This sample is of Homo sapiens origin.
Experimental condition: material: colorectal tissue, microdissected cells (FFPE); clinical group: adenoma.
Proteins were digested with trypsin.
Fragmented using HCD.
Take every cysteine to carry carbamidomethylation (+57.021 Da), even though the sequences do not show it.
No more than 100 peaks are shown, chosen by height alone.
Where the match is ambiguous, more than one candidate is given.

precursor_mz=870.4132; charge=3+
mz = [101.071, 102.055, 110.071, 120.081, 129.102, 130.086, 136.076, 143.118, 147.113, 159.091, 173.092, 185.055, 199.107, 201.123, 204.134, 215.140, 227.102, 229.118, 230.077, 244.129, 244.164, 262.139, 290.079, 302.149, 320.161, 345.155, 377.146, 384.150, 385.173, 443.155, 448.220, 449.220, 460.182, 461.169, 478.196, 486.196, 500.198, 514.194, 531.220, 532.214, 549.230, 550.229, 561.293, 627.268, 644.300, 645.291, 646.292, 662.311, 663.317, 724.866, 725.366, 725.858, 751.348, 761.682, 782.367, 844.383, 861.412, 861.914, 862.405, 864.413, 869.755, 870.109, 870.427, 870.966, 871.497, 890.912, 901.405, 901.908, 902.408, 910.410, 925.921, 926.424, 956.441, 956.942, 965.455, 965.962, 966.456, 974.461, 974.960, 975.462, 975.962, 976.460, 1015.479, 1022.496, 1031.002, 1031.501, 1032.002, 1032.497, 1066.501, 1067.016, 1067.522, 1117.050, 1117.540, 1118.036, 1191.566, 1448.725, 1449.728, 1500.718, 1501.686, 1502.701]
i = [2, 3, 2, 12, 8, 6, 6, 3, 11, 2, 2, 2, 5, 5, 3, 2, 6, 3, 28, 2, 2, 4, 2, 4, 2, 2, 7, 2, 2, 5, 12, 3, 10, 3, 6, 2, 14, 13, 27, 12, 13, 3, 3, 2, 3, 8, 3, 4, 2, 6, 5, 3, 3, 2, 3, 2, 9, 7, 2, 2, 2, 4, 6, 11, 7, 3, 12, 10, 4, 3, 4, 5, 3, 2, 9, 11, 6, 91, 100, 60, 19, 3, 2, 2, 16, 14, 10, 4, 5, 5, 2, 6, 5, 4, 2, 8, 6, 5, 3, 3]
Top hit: DNFTAIPEGTN(deam)GVEERMSVIWDK (prob. 99%)
PTMs: deamidation on N11; Mass error: +2.4 ppm; From protein: Dihydropyrimidinase-related protein 3 (DPYSL3, Q14195); Location: 346-368; Residues whose order the peaks leave open: D1-N2, G9-T10, G12-I20
What each peak is:
y1 +K	147.113
y2 +D	262.139
y3 +W	448.220
y12	1448.725
y12++	724.866
y13++ +N(deam)	782.367
y15++ +GT	861.412
y16++ +E	925.921
y17++ +P	974.461
y18++ +I	1031.002
y20++ +TA	1117.050
b2 +DN	230.077
b3 +F	377.146
b4 +T	478.196
b5 +A	549.230
b6 +I	662.311
y1-H2O	129.102
y1-NH3	130.086
y2-H2O	244.129
y17-H2O++	965.455
y18-NH3++	1022.496
b4-H2O	460.182
b4-NH3	461.169
b5-H2O	531.220
b6-H2O	644.300
b6-NH3	645.291
precursor-H2O+++	864.413
int(TA)	173.092
int(PE-CO)	199.107
int(VE-CO)	201.123
int(PE)	227.102
int(VE)	229.118
int(FTA-H2O)	302.149
int(FTA)	320.161
int(PEGT)	385.173
int(PEGTN(deam))	500.198
imm. E	102.055
imm. F	120.081
imm. W	159.091
y3 iso1	449.220
b5 iso1	550.229
b6-NH3 iso1	646.292
b6 iso1	663.317
y12++ iso1	725.366
y15++ iso1	861.914
y16++ iso1	926.424
y17-H2O++ iso1	965.962
y17-H2O++ iso2	966.456
y17++ iso1	974.960
y17++ iso2	975.462
y17++ iso3	975.962
y18++ iso1	1031.501
y18++ iso2	1032.002
y18++ iso3	1032.497
y12 iso1	1449.728